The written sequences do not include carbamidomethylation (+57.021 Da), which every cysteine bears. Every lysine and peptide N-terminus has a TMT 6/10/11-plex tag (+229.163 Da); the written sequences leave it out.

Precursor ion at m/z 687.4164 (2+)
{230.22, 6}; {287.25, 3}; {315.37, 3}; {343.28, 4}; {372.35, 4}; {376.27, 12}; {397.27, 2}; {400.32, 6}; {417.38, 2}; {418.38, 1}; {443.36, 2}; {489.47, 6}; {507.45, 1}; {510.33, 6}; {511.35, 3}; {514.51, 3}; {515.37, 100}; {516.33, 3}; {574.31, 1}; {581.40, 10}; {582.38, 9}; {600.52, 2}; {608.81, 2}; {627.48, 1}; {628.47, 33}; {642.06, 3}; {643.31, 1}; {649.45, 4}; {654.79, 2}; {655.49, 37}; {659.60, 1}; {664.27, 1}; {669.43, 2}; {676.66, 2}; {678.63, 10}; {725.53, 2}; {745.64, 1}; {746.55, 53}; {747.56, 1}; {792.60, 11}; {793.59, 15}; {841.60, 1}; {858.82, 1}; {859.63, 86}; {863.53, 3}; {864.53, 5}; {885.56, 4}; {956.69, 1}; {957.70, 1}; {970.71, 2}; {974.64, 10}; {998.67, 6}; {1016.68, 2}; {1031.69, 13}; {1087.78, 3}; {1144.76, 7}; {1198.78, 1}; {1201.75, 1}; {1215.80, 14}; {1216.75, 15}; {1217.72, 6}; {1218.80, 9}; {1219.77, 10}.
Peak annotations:
376.27: y1
489.47: y2
649.45: y3
746.55: y4
859.63: y5
974.64: y6
1087.78: y7
287.25: b1
400.32: b2
515.37: b3
628.47: b4
725.53: b5
885.56: b6
998.67: b7
372.35: a2
970.71: a7
678.63: parent-18^2
516.33: b3+i
747.56: y4+i
Putative IDs:
  GLDLPCLK [0.99]
Formula: C56[13C]8H110N12[15N]2O16S
Calculated mass: 1372.8154 Da
Error: +2.1 ppm
Share of listed intensity explained: 61%
Bonds covered: 7 of 7
Species: Homo sapiens
Neutral mass: 1372.818 Da
Order not shown by the fragments: none

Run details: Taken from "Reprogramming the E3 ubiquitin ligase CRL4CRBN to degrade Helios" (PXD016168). Material from Homo sapiens was analysed. Sample conditions: run type: fraction series; strain: Jurkat; material: cells; health: T-cell acute lymphoblastic leukemia cell line; time: 4 hours; tmt channels: vehicle (DMSO) x3, ALV1 1 µM, ALV2 1 µM; fraction: 16. enzyme=trypsin. For these measurements the instrument was Orbitrap Fusion Lumos and fragmentation was done by CID. Low-resolution MS/MS; allow 0.5 m/z on fragment masses.